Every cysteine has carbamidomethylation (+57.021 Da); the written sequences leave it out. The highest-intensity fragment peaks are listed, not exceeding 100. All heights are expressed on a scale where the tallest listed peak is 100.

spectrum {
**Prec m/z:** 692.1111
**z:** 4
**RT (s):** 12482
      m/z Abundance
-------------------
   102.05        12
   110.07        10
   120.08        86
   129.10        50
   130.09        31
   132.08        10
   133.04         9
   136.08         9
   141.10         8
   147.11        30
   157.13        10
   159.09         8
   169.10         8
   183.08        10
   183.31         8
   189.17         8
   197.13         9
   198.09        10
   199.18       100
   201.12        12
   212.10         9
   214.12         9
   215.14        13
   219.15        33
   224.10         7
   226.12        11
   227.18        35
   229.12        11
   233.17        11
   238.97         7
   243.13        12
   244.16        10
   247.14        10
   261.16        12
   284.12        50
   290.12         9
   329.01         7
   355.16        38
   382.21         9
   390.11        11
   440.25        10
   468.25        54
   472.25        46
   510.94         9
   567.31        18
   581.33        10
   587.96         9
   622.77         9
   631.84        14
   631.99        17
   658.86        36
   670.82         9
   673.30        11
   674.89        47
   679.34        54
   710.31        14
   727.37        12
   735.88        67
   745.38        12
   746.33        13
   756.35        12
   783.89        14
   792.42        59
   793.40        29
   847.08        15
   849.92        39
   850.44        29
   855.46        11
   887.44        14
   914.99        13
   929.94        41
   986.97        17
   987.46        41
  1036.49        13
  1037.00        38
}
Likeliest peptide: LLPADALVNCDLLLRDLNCNPNNK
Certainty: high
Also possible: -
Chemical formula: C117H197N35O38S2; Calculated mass: 2764.4000 Da; Error: +5.5 ppm; Explained intensity: 49%; Bond coverage: 13 of 23; Protein's organism: Homo sapiens; Stretches of unproven order: P3-A6, L14-N18, C19-N20, P21-N22
Fragment ions:
129.10 → y1-H2O
130.09 → y1-NH3
133.04 → immonium C(cam)
147.11 → y1
199.18 → a2
227.18 → b2
261.16 → y2
284.12 → internal PAD
355.16 → internal PADA
390.11 → internal NCD
472.25 → y4
567.31 → internal PADALV
581.33 → b6
670.82 → y11-NH3^2+
679.34 → y11^2+
727.37 → y12-NH3^2+
735.88 → y12^2+
746.33 → y6
783.89 → y13-NH3^2+
792.42 → y13^2+
847.08 → y22^3+
849.92 → y14^2+
929.94 → y15^2+
986.97 → y16^2+
1036.49 → y17^2+

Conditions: Species of origin: Homo sapiens. Sample conditions: material: colorectal tissue, microdissected cells (FFPE); clinical group: adenoma. Protease for the digest: trypsin. Fragmentation technique: HCD.